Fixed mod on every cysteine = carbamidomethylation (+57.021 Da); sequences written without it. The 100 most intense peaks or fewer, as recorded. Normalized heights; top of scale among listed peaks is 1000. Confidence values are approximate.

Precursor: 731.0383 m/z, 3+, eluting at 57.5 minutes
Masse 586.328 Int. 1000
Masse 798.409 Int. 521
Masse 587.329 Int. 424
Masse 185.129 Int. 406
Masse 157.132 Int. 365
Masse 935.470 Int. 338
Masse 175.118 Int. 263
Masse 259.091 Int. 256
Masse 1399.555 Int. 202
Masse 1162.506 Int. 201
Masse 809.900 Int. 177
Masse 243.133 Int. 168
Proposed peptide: ALEEIESGNVTIHPDPEGKR 0.90
Modified residues: none; Calculated mass: 2190.0917 Da; Precursor mass error: +0.6 ppm; Backbone bonds with an ion: 5 of 19; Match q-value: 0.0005; Protein match: DNA-directed RNA polymerase subunit omega (rpoZ, Q04J38); Position in protein: 50-69; Species: Streptococcus pneumoniae; Observed mass: 2190.093 Da
Explained peaks: 175.118 = y1, 586.328 = y5, 798.409 = y7, 935.470 = y8, 185.129 = b2, 809.900 = y15-NH3++, 157.132 = a2, 243.133 = LE internal, 259.091 = EE internal, 587.329 = y5 M+1

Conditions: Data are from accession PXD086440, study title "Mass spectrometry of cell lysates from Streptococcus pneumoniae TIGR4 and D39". Species listed for the study: Streptococcus pneumoniae TIGR4 and Streptococcus pneumoniae D39. Cleaved with trypsin. Spectra from Q Exactive HF.